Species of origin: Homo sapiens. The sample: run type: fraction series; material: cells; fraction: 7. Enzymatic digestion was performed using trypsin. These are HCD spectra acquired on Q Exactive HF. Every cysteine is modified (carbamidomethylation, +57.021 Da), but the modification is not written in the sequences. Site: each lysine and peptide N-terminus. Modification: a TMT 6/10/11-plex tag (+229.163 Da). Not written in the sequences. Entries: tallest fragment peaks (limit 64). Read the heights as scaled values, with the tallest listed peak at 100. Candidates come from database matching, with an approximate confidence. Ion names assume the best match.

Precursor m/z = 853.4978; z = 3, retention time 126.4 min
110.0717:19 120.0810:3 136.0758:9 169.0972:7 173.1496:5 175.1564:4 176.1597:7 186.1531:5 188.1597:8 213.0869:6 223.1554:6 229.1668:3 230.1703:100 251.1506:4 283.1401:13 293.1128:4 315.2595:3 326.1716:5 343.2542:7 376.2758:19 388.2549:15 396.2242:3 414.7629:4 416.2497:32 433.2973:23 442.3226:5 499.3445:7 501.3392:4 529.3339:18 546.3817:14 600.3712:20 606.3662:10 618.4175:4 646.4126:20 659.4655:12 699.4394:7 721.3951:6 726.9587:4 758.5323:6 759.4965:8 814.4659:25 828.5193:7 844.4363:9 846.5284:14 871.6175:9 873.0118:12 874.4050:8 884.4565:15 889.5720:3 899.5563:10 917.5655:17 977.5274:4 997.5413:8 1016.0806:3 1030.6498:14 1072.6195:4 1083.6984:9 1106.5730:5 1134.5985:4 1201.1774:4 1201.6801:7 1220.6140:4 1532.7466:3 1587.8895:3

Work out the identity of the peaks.
y1 = 376.2758, y2 = 433.2973, y3 = 546.3817, y4 = 659.4655, y5 = 758.5323, y6 = 871.6175, y8 = 1083.6984, y11^2+ = 726.9587, y13^2+ = 873.0118, b1 = 416.2497, b2 = 529.3339, b3 = 600.3712, b4 = 699.4394, b5 = 814.4659, b6 = 977.5274, b7 = 1106.5730, b8 = 1220.6140, b12^2+ = 844.4363, a1 = 388.2549, a2 = 501.3392, internal PDI = 326.1716, imm Y = 136.0758, cleaved tag = 230.1703

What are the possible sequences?
WLAVDYENVRPDIVLLGK
Est. probability: 99%

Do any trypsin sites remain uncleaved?
Zero.